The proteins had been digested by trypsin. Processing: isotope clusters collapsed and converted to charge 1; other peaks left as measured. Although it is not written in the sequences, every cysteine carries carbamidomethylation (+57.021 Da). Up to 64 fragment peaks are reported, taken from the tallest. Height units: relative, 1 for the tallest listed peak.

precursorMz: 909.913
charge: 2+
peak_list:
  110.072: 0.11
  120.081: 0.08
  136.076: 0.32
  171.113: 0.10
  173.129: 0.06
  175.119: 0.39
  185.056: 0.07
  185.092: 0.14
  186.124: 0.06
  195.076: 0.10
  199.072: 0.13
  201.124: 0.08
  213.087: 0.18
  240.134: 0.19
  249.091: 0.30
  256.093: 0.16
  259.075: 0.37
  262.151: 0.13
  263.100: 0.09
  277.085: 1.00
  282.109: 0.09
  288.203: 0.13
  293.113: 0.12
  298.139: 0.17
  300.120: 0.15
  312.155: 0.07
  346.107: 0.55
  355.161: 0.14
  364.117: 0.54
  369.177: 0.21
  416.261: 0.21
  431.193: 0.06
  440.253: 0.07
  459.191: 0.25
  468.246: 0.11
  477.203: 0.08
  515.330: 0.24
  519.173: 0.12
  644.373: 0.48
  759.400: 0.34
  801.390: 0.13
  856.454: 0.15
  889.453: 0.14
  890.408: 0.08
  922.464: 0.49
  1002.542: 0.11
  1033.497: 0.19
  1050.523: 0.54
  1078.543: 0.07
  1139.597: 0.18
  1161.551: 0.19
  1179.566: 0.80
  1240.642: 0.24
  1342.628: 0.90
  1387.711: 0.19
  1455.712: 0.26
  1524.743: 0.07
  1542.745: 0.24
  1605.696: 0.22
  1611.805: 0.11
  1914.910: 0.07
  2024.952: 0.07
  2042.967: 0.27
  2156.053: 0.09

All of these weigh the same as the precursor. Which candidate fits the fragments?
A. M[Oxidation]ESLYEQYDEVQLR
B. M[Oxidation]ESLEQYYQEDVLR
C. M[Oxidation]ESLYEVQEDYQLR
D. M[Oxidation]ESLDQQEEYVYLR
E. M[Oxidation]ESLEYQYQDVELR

Final answer: A, M[Oxidation]ESLYEQYDEVQLR.

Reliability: 99%
Ions assigned: {"b2": 277.085, "y10": 1342.628, "y9": 1179.566, "b3-H2O": 346.107, "b3": 364.117, "y8": 1050.523, "y7": 922.464, "y5": 644.373, "y1": 175.119, "b2-H2O": 259.075, "y6": 759.400, "imm Y": 136.076, "a2": 249.091, "y11": 1455.712, "b4-H2O": 459.191, "y4": 515.330, "y12": 1542.745, "y3": 416.261, "y8-NH3": 1033.497, "y9-H2O": 1161.551, "b2-CH4SO": 213.087, "b3-CH4SO": 300.120, "y2": 288.203, "internal YE": 293.113, "internal SL": 201.124, "b4": 477.203, "y12-H2O": 1524.743, "internal SL-CO": 173.129}